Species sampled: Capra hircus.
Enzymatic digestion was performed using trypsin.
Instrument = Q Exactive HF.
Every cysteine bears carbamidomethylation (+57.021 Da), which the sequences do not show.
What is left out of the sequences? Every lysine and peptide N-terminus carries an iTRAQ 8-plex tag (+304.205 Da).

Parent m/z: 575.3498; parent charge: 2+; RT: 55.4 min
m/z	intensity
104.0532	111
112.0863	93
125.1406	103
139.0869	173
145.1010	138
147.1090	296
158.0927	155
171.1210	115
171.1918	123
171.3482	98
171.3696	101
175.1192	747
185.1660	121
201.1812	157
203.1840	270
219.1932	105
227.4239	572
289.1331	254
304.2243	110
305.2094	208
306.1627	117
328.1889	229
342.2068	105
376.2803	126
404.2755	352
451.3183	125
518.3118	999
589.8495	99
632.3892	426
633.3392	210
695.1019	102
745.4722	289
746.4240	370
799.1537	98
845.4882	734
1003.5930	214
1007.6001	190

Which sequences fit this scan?
VLDLVMR
Assignment confidence: high, 99%

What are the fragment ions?
175.1192 = y1, 306.1627 = y2, 518.3118 = y4, 633.3392 = y5, 746.4240 = y6, 404.2755 = b1, 632.3892 = b3, 745.4722 = b4, 158.0927 = y1-17, 289.1331 = y2-17, 376.2803 = a1, 328.1889 = internal DLV, 104.0532 = imm M, 112.0863 = imm R-17

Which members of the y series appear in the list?
y1, y2, y4, y5 and y6.

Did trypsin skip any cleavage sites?
The peptide contains none.